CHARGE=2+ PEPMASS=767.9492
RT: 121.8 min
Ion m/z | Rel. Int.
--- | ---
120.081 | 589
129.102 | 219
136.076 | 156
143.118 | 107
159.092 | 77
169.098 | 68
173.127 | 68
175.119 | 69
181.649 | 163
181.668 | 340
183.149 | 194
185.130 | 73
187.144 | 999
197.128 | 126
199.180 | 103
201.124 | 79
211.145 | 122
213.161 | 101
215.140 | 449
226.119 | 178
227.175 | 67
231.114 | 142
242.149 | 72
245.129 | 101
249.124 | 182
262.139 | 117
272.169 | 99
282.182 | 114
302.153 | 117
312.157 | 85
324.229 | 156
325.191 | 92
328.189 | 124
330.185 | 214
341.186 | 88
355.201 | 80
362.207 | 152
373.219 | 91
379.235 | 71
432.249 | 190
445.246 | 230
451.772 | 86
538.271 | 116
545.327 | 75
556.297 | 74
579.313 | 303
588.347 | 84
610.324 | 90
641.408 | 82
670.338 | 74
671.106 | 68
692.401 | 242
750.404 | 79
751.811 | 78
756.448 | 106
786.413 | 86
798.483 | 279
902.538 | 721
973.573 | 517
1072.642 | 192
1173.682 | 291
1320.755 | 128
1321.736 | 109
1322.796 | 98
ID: TLFTVAPILFGLDK, probability 99%
Molecular formula: C75H119N15O19
Theoretical neutral mass: 1533.8807 Da
Precursor mass error: +2.1 ppm
Intensity explained: 64%
Bond coverage: 9 of 13
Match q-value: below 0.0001
Protein: Probable transmembrane protein (Rv2617c, I6XER9)
Organism: Mycobacterium tuberculosis
Neutral mass: 1533.884 Da
Order taken from the database: T1-L2, P7-I8, G11-L12, D13-K14
Annotation:
120.081,immonium F
129.102,y1-H2O+
169.098,internal-AP
173.127,internal-TV-CO
183.149,internal-PI-CO
187.144,a2+
197.128,b2-H2O+
199.180,internal-IL-CO
201.124,internal-TV
211.145,internal-PI
215.140,b2+
227.175,internal-IL
231.114,internal-FT-H2O
249.124,internal-FT
262.139,y2+
282.182,internal-API
324.229,internal-PIL
362.207,b3+
432.249,y4+
445.246,b4-H2O+
451.772,y8++
579.313,y5+
641.408,internal-PILFGL
692.401,y6+
902.538,y8+
973.573,y9+
1072.642,y10+
1173.682,y11+
1320.755,y12+

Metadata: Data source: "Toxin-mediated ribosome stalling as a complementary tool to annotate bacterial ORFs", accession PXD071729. Taxon: Mycobacterium tuberculosis H37Rv. The protein sample was treated with trypsin for digestion. The instrument in this experiment was Orbitrap Eclipse.